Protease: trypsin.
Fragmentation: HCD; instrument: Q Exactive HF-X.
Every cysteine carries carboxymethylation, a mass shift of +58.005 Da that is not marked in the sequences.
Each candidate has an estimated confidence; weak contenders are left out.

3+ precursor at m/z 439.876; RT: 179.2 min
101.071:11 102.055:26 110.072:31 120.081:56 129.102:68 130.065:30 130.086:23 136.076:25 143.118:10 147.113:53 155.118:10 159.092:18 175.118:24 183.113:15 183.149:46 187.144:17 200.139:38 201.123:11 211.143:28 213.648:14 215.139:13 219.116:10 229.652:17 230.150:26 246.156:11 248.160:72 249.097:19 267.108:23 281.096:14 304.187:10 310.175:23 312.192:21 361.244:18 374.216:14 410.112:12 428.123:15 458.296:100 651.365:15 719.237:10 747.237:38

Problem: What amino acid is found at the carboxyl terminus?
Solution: K (lysine).

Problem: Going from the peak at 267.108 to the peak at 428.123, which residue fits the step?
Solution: The match is cysteine (C) with carboxymethylation: gap 161.015, residue mass 161.015.

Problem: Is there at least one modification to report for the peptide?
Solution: The answer is no.

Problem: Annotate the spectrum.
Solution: 147.113 is y1; 248.160 is y2; 361.244 is y3; 458.296 is y4; 229.652 is y4²⁺; 267.108 is b2; 428.123 is b3; 747.237 is b6; 129.102 is y1-H2O; 130.086 is y1-NH3; 230.150 is y2-H2O; 249.097 is b2-H2O; 410.112 is b3-H2O; 102.055 is a1; 183.149 is int IP-CO; 187.144 is int IT-CO; 211.143 is int IP; 215.139 is int IT; 312.192 is int PIT; 110.072 is imm(H); 120.081 is imm(F)

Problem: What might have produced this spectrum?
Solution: EHCFDGIPITK
Assignment confidence: 99%
Other possibilities: nothing close

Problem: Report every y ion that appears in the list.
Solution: y1, y2, y3 and y4.